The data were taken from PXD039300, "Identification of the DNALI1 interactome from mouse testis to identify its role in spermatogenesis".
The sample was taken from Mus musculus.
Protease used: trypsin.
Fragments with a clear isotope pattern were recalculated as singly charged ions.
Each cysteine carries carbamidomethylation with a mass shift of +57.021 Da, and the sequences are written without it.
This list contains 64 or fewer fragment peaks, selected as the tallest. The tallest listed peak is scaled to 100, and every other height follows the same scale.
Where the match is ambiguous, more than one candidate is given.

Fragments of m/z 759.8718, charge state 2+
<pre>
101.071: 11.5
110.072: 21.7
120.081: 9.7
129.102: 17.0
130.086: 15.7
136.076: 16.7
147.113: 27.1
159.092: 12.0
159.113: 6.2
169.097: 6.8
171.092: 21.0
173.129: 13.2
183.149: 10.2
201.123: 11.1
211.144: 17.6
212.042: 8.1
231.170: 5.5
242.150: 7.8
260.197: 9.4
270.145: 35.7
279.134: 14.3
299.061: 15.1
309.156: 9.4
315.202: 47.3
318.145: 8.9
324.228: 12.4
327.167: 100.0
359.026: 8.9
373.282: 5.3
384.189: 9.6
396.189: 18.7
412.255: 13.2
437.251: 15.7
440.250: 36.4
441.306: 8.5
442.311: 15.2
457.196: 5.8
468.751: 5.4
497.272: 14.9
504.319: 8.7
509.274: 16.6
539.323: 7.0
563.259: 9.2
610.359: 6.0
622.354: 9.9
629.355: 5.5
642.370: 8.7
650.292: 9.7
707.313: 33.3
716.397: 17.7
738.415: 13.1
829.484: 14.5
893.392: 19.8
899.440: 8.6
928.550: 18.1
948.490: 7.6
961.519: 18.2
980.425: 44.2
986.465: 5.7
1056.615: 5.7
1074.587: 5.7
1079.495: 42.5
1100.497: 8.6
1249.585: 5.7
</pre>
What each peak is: [(101.07, "imm Q"), (129.10, "y1-H2O"), (130.09, "y1-NH3"), (147.11, "y1"), (159.09, "imm W"), (242.15, "a2"), (270.15, "b2"), (309.16, "b3-H2O"), (327.17, "b3"), (412.26, "a4"), (440.25, "b4"), (539.32, "b5"), (563.26, "y5"), (650.29, "y6"), (707.31, "y7"), (893.39, "y8"), (980.43, "y9"), (1079.50, "y10")]
Possible identities:
1) (+27.99)-LQGIVSWGSGCAQK 90%
Formula: C65H103N19O21S; Error: -0.4 ppm; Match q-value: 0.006; Taxon: Bos taurus; Observed mass: 1517.729 Da; Residues the ladder does not order: L1-Q2, G10-Q13